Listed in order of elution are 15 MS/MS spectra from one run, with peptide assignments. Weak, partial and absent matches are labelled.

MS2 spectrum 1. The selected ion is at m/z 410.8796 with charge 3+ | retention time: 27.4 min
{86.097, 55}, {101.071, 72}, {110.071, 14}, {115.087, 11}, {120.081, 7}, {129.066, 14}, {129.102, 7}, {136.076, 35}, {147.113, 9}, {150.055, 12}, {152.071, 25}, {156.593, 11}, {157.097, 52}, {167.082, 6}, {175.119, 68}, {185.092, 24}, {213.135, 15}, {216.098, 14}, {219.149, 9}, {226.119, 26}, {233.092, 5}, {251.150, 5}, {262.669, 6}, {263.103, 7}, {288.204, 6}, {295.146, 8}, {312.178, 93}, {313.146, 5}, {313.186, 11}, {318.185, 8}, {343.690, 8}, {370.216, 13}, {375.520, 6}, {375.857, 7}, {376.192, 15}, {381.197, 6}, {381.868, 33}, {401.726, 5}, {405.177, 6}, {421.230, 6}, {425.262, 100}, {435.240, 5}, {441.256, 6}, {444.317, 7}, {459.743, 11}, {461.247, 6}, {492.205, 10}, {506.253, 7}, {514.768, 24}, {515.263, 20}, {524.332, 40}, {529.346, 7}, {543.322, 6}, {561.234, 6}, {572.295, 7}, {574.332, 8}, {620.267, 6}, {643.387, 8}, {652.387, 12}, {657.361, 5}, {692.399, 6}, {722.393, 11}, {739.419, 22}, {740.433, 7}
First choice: not identified

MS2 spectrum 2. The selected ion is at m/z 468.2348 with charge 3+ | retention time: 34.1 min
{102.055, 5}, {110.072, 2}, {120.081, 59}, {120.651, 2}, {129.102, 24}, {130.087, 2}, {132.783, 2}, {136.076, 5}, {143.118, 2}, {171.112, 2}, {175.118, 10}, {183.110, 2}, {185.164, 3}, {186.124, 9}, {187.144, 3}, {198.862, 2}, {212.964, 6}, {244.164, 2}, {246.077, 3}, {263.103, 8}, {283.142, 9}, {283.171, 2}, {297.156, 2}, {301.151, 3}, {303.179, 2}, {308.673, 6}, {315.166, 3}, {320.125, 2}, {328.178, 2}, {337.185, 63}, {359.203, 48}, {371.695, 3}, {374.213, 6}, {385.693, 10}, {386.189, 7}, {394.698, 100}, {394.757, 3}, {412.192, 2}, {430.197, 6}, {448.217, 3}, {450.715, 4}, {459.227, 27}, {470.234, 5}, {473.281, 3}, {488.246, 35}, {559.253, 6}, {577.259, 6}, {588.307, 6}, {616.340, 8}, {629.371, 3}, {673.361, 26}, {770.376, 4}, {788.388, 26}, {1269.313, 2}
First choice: VIGTNEAEDVAQR with an M+1 precursor [leaning]
Annotated peaks: 175.12 y1 +R | 303.18 y2 +Q | 374.21 y3 +A | 473.28 y4 +V | 588.31 y5 +D | 788.39 y7 +AE | 394.70 y7++ | 770.38 y7-H2O | 385.69 y7-H2O++ | 386.19 y7-NH3++ | 185.16 a2 | 102.06 imm E

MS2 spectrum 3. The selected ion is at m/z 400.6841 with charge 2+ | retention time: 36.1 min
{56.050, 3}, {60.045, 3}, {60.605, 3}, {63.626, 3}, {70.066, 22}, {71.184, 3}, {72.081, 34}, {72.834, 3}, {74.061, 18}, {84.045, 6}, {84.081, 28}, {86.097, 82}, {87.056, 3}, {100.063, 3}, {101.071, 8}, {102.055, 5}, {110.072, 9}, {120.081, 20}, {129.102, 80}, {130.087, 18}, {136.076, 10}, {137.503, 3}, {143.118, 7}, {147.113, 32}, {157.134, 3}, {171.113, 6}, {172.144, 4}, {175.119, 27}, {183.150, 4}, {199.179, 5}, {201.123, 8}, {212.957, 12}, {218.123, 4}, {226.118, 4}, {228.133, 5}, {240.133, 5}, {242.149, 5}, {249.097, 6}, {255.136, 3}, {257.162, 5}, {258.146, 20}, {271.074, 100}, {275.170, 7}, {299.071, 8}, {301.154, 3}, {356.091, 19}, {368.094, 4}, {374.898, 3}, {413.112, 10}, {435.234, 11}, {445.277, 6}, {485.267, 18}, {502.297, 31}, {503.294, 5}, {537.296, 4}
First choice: C[Trioxidation]FGGLQK [fairly confident]
Formula: C33H53N9O12S | Error: +0.3 ppm | Protein: S-formylglutathione hydrolase (ESD, Q08E20) | Species: Bos taurus
Annotated peaks: 147.11 y1 +K | 275.17 y2 +Q | 445.28 y4 +GL | 502.30 y5 +G | 299.07 b2 +C[Trioxidation]F | 356.09 b3 +G | 413.11 b4 +G | 129.10 y1-H2O | 130.09 y1-NH3 | 257.16 y2-H2O | 258.15 y2-NH3 | 485.27 y5-NH3 | 271.07 a2 | 143.12 int GL-CO | 171.11 int GL | 228.13 int GGL | 242.15 int LQ | 84.05 imm Q-NH3 | 84.08 imm K-NH3 | 86.10 imm L/I | 101.07 imm Q | 120.08 imm F

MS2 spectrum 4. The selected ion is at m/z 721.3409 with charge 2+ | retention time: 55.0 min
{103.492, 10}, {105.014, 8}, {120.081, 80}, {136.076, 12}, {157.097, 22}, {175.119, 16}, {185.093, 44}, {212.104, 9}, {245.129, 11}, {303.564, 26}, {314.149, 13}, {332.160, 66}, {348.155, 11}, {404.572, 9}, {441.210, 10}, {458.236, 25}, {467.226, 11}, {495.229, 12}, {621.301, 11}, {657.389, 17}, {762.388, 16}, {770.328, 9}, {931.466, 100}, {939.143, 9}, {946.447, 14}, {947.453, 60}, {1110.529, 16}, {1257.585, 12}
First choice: SPFYP[Oxidation]NVYPGER [leaning]
Annotated peaks: 175.12 y1 +R | 458.24 y4 +PGE | 621.30 y5 +Y | 947.45 y8 +P[Oxidation]NV | 1110.53 y9 +Y | 1257.59 y10 +F | 185.09 b2 +SP | 332.16 b3 +F | 495.23 b4 +Y | 441.21 y4-NH3 | 314.15 b3-H2O | 157.10 a2 | 467.23 a4 | 245.13 int PF | 120.08 imm F | 136.08 imm Y

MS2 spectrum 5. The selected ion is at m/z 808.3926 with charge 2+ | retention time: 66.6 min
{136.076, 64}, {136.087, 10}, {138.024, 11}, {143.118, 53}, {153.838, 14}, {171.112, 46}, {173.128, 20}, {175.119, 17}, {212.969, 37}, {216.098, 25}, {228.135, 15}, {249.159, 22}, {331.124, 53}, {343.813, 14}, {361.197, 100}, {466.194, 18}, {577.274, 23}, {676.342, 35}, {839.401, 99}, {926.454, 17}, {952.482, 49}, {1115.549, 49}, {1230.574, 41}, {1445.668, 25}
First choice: AVSQDYIYVTDWR [confident]
Formula: C74H106N18O23 | Error: +1.7 ppm | Protein: Low-density lipoprotein receptor-related protein 2 (LRP2, F1N6H1) | Species: Bos taurus
Annotated peaks: 175.12 y1 +R | 361.20 y2 +W | 577.27 y4 +TD | 676.34 y5 +V | 839.40 y6 +Y | 952.48 y7 +I | 1115.55 y8 +Y | 1230.57 y9 +D | 1445.67 y11 +SQ | 171.11 b2 +AV | 143.12 a2 | 216.10 int SQ | 331.12 int SQD | 136.08 imm Y

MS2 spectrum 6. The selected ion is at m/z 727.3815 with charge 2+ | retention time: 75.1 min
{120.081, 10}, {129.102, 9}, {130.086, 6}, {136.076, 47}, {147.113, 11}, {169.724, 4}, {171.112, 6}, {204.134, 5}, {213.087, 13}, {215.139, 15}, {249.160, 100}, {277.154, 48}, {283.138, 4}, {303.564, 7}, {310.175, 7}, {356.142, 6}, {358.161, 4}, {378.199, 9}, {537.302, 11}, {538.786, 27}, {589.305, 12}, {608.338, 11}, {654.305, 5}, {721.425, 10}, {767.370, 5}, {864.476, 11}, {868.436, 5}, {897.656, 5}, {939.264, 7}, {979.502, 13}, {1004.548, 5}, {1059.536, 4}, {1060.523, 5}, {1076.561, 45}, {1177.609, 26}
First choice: YITPDE[Methyl]LANLYK [fairly confident]
Formula: C68H104N14O21 | Error: -1.1 ppm
Annotated peaks: 147.11 y1 +K | 310.18 y2 +Y | 537.30 y4 +NL | 608.34 y5 +A | 721.43 y6 +L | 864.48 y7 +E[Methyl] | 979.50 y8 +D | 1076.56 y9 +P | 538.79 y9++ | 1177.61 y10 +T | 589.31 y10++ | 277.15 b2 +YI | 378.20 b3 +T | 129.10 y1-H2O | 130.09 y1-NH3 | 1059.54 y9-NH3 | 249.16 a2 | 213.09 int PD | 215.14 int IT | 356.14 int PDE[Methyl] | 654.31 int PDE[Methyl]LAN | 136.08 imm Y

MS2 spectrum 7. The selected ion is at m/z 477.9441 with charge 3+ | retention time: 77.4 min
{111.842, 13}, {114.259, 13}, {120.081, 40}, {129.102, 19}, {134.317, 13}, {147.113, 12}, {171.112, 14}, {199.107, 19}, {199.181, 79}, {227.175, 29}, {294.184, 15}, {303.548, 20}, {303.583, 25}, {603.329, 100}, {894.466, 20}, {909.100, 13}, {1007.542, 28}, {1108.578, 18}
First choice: ILPTLEAVAALGNK with a sodium ion in place of a proton (+21.982 Da); the site is not settled [tentative]
Annotated peaks: 147.11 y1 +K | 894.47 y9 | 1007.54 y10 +L | 1108.58 y11 +T | 603.33 y12++ +P | 227.18 b2 +IL | 129.10 y1-H2O | 199.18 a2 | 171.11 int AV | 199.11 int PT

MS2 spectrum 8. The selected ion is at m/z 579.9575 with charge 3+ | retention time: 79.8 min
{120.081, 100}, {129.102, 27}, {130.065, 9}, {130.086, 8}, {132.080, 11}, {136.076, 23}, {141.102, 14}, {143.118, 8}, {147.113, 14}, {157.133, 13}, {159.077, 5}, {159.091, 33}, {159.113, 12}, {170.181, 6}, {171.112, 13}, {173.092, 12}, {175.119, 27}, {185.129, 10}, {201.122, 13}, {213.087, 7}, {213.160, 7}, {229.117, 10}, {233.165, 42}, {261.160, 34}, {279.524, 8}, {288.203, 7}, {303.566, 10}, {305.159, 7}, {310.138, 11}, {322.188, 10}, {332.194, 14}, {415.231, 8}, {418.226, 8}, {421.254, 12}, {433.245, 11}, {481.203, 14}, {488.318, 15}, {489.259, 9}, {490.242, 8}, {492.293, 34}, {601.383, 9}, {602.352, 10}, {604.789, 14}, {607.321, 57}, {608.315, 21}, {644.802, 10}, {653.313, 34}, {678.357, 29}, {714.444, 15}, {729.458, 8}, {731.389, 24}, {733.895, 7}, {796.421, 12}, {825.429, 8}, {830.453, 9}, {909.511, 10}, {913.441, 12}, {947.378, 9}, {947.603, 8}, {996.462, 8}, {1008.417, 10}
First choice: FLATPPN[Deamidated]GNFADAVFR [leaning] / FLATPPNGN[Deamidated]FADAVFR [doubtful]
Same sequence; the site is what is uncertain.
Protein: DnaJ heat shock protein family (Hsp40) member C13 (DNAJC13, A0AAA9SZH0) | Species: Bos taurus
Annotated peaks for the leading candidate: 175.12 y1 +R | 322.19 y2 +F | 421.25 y3 +V | 492.29 y4 +A | 607.32 y5 +D | 678.36 y6 +A | 825.43 y7 +F | 604.79 y11++ | 653.31 y12++ +P | 261.16 b2 +FL | 332.19 b3 +A | 433.25 b4 +T | 913.44 b9 | 305.16 y2-NH3 | 644.80 y12-NH3++ | 415.23 b4-H2O | 233.17 a2 | 143.12 int AV-CO | 157.13 int LA-CO | 171.11 int AV | 173.09 int AT | 185.13 int LA | 213.09 int PN[Deamidated] | 310.14 int PPN[Deamidated] | 481.20 int PPN[Deamidated]GN | 120.08 imm F

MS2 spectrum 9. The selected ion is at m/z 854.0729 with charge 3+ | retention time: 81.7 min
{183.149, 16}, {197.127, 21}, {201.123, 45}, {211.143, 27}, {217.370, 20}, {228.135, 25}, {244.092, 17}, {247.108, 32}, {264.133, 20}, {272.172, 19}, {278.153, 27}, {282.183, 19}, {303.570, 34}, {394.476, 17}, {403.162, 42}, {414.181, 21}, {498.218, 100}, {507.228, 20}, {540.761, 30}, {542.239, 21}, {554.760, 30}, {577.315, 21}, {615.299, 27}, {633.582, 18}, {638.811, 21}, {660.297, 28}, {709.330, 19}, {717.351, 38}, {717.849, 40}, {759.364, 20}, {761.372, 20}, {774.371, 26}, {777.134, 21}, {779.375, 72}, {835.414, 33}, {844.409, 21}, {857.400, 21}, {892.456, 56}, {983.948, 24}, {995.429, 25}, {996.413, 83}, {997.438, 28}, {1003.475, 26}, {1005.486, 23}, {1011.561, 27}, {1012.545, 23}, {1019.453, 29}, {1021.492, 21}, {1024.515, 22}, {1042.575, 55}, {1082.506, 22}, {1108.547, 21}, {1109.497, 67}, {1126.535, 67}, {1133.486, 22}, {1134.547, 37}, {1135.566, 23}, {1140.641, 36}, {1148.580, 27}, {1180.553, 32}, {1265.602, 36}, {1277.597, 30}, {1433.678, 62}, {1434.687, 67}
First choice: QYQAAAHQDIPAMNQLSDWLMK with an M+1 precursor [fairly confident]
Formula: C112H171N31O34S2 | Protein: Acyl-CoA dehydrogenase family member 11 (ACAD11, Q0P5G8) | Species: Bos taurus
Annotated peaks: 278.15 y2 +MK | 577.32 y4 +WL | 779.38 y6 +SD | 892.46 y7 +L | 1134.55 y9 +NQ | 1265.60 y10 +M | 1433.68 y12 +PA | 717.35 y12++ | 507.23 b9++ | 1126.54 b10 +I | 761.37 y6-H2O | 1003.48 y8-NH3 | 660.30 y11-NH3++ | 403.16 b3-NH3 | 615.30 b6-H2O | 995.43 b9-H2O | 996.41 b9-NH3 | 498.22 b9-H2O++ | 1109.50 b10-NH3 | 554.76 b10-H2O++ | 1277.60 b12-NH3 | 638.81 b12-H2O++ | 264.13 a2 | 183.15 int IP-CO | 201.12 int LS | 211.14 int IP | 244.09 int QD | 282.18 int IPA | 414.18 int PAMN | 542.24 int PAMNQ | 717.85 y12++ iso1 | 1434.69 y12 iso1

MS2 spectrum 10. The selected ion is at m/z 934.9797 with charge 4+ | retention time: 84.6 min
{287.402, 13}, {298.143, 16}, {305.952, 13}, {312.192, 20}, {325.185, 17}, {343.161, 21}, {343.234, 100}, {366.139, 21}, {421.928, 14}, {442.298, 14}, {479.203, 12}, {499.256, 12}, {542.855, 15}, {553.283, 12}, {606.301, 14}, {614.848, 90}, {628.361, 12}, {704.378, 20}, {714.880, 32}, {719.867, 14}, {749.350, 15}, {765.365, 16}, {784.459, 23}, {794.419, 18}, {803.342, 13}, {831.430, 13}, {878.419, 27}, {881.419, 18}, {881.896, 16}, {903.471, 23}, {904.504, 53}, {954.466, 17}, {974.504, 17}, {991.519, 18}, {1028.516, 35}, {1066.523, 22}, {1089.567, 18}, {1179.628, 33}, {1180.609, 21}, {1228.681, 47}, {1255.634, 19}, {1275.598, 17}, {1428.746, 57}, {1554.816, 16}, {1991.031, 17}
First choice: YTLNDTGLLGDDVEYTPLTVSVIVQDEGVDAVPVK with an M+2 precursor [fairly confident]
Formula: C166H264N38O59 | Protein: Plexin-B2 (PLXNB2, G3X755) | Species: Bos taurus
Annotated peaks: 343.23 y3 +PVK | 442.30 y4 +V | 628.36 y6 +DA | 784.46 y8 +GV | 1028.52 y10 +DE | 1255.63 y12 +VQ | 1554.82 y15 +SVI | 1179.63 y22++ | 878.42 b8 | 991.52 b9 +L | 312.19 int TPL | 343.16 int LND

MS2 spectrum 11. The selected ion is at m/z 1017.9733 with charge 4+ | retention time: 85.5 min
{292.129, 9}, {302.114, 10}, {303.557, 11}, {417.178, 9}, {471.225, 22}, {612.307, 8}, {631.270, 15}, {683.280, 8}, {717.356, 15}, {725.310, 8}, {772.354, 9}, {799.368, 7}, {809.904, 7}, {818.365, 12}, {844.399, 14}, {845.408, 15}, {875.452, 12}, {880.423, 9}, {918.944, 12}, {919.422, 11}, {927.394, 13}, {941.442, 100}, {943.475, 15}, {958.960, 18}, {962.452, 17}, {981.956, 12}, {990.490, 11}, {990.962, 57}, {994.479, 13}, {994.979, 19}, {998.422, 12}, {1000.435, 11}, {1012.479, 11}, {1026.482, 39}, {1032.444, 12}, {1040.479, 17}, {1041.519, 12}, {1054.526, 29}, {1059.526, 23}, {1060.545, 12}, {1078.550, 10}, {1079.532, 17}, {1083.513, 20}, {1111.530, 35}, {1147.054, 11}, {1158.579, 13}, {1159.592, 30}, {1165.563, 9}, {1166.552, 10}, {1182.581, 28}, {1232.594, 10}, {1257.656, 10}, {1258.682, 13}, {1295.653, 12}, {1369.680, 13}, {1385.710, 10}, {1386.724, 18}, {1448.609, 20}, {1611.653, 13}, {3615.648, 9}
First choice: WDIDTSWQC[Propionamide]LEYYAGLAGSM[Oxidation]AGEHIQLPGGSFGYTR with an M+2 precursor [fairly confident]
Formula: C182H260N46O57S2 | Protein: 4-trimethylaminobutyraldehyde dehydrogenase (ALDH9A1, Q2KJH9) | Species: Bos taurus
Annotated peaks: 844.40 y8 | 941.44 y9 +P | 471.23 y9++ | 1054.53 y10 +L | 1182.58 y11 +Q | 1295.65 y12 +I | 809.90 y15++ +GEH | 845.41 y16++ +A | 918.94 y17++ +M[Oxidation] | 962.45 y18++ +S | 990.96 y19++ +G | 1026.48 y20++ +A | 1111.53 y22++ +GL | 1147.05 y23++ +A | 1012.48 y28+++ | 302.11 b2 +WD | 631.27 b5 +IDT | 1032.44 b8 +SWQ | 1448.61 b11 +C[Propionamide]LE | 1611.65 b12 +Y | 1165.56 y11-NH3 | 958.96 y19-CH4SO++ | 981.96 y19-H2O++ | 994.48 y20-CH4SO++ | 1079.53 y22-CH4SO++ | 292.13 int YAG | 417.18 int C[Propionamide]LE | 994.98 y20-CH4SO++ iso1

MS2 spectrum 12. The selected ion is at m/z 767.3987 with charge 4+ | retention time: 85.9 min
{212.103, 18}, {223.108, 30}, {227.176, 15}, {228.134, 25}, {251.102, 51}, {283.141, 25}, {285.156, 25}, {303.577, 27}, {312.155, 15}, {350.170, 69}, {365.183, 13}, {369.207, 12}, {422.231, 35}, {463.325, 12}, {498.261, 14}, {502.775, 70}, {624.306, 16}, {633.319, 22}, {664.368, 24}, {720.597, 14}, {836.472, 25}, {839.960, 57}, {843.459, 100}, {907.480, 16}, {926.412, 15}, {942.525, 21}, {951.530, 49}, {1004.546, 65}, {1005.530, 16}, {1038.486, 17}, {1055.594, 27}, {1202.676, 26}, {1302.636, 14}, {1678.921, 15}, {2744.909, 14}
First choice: SYVMPNAPVDEAIPLEHFLVPIESIER with an M+1 precursor [fairly confident]
Formula: C140H217N33O42S | Protein: Endonuclease G, mitochondrial (ENDOG, P38447) | Species: Bos taurus
Annotated peaks: 633.32 y5 | 843.46 y7 +PI | 422.23 y7++ | 942.53 y8 +V | 1202.68 y10 +FL | 1678.92 y14 | 839.96 y14++ | 251.10 b2 +SY | 350.17 b3 +V | 223.11 a2 | 212.10 int PN | 283.14 int PNA | 312.16 int PVD

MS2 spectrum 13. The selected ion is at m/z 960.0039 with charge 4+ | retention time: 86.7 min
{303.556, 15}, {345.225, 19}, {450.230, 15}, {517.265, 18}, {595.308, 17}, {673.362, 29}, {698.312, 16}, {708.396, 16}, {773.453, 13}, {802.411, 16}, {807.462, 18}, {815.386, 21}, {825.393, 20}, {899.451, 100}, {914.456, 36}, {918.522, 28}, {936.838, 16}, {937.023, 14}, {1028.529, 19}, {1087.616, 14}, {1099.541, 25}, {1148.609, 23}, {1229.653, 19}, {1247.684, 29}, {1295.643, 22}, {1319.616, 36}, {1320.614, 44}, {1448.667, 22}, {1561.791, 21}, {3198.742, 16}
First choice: TEPLPGETPLLVPGDPYSVVVLLQGYAEPEGVGDAVR with an M+3 precursor [fairly confident] / TEPLPGETPLLVPGDPYSVVVLLQ[Deamidated]GYAEPEGVGDAVR with an M+2 precursor [doubtful]
The 1 Da shift has two readings: isotope or deamidation.
Formula: C174H273N41O56
Annotated peaks for the leading candidate: 345.23 y3 +AVR | 517.27 y5 +GD | 673.36 y7 +GV | 802.41 y8 +E | 899.45 y9 +P | 450.23 y9++ | 1099.54 y11 +AE | 1319.62 y13 +GY | 595.31 b6 | 825.39 b8 +ET | 1148.61 b11 +PLL | 1247.68 b12 +V | 1320.61 y13 iso1

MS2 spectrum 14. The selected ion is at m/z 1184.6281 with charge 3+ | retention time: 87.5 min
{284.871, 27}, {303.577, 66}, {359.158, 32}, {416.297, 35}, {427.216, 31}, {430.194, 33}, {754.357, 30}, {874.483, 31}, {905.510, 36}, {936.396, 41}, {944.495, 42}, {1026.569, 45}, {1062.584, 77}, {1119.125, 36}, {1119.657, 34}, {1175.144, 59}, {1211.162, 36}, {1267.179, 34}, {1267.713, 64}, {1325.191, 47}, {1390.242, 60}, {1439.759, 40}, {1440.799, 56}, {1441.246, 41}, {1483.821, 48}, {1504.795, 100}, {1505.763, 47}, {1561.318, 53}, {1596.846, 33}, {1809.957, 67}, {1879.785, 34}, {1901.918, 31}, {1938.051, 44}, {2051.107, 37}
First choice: GSDVALEVMDN[Deamidated]ALLALQGPTAAQVLQAGVADDLRK with an M+1 precursor [doubtful] / GSDVALEVMDNALLALQGPTAAQVLQAGVADDLRK with an M+2 precursor [doubtful] / GSDVALEVMDNALLALQ[Deamidated]GPTAAQVLQAGVADDLRK with an M+1 precursor [doubtful]
The 1 Da shift has two readings: isotope or deamidation.
Protein: Aminomethyltransferase, mitochondrial (AMT, P25285) | Species: Bos taurus
Annotated peaks for the leading candidate: 416.30 y3 +LRK | 1483.82 y14 | 1809.96 y18 | 905.51 y18++ | 1938.05 y19 +Q | 2051.11 y20 +L | 1267.71 y25++ | 1325.19 y26++ +D | 1504.80 y29++ +EVM | 1561.32 y30++ +L | 1596.85 y31++ +A | 359.16 b4 | 430.19 b5 +A

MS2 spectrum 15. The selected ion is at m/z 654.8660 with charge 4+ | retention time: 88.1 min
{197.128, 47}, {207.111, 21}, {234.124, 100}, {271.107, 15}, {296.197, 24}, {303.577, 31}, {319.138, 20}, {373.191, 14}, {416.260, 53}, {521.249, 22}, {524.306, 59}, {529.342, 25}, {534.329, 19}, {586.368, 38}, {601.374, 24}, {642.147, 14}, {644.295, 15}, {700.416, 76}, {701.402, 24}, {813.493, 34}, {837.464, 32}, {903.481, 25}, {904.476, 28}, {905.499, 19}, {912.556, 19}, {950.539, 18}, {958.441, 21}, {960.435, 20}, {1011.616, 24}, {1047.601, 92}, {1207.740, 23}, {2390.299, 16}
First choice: FGNVFSLQQVWTPVVVLNGLAAVR with an M+2 precursor [doubtful] / FGNVFSLQ[Deamidated]QVWTPVVVLNGLAAVR with an M+1 precursor [doubtful] / FGNVFSLQQ[Deamidated]VWTPVVVLNGLAAVR with an M+1 precursor [doubtful] / FGN[Deamidated]VFSLQQVWTPVVVLNGLAAVR with an M+1 precursor [doubtful]
The 1 Da shift has two readings: isotope or deamidation.
Annotated peaks for the leading candidate: 416.26 y4 | 529.34 y5 +L | 586.37 y6 +G | 700.42 y7 +N | 813.49 y8 +L | 912.56 y9 +V | 1011.62 y10 +V | 1207.74 y12 +PV | 319.14 b3 +FGN | 296.20 int PVV

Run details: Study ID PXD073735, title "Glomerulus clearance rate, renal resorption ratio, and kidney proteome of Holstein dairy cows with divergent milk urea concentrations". Taxon: Bos taurus. Experimental condition: strain: German Holstein; material: kidney cortex and medulla; medium: total mixed ration, 15% crude protein. Peptides were produced with trypsin as the protease. For these measurements the instrument was Q Exactive HF.